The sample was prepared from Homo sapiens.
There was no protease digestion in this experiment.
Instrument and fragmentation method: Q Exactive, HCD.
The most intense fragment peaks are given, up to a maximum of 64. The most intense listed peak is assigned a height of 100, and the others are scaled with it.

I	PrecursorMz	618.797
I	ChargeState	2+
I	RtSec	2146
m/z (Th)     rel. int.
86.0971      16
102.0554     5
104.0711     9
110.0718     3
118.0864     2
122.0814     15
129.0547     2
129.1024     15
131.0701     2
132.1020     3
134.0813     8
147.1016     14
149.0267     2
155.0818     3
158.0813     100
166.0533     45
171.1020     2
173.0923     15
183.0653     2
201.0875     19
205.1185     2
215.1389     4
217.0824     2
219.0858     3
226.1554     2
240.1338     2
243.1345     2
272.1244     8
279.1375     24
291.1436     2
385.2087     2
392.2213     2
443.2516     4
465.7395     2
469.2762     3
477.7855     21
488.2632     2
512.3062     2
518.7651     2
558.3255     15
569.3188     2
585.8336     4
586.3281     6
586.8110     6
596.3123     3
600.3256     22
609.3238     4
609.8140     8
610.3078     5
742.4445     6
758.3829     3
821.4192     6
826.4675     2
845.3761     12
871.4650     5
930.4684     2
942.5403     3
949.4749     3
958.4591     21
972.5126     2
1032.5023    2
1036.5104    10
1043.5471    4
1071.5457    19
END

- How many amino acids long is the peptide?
  11 amino acid residues.

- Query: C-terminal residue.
  That is methionine (M).

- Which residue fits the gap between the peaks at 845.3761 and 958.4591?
  It works out to 113.0830, which fits leucine or isoleucine (L/I) (residue mass 113.0841).

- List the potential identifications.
  AESQGRSEILM[Oxidation]
Posterior probability: 0.99
Next best: nothing close

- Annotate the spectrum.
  [(86.0971, "L/I immonium"), (102.0554, "E immonium"), (166.0533, "y1"), (173.0923, "a2"), (201.0875, "b2"), (215.1389, "y2-CH4SO"), (279.1375, "y2"), (392.2213, "y3"), (443.2516, "int(SEIL)"), (821.4192, "y7"), (845.3761, "b8"), (930.4684, "a9"), (949.4749, "y8"), (958.4591, "b9"), (972.5126, "y9-CH4SO"), (1036.5104, "y9"), (1043.5471, "a10"), (1071.5457, "b10")]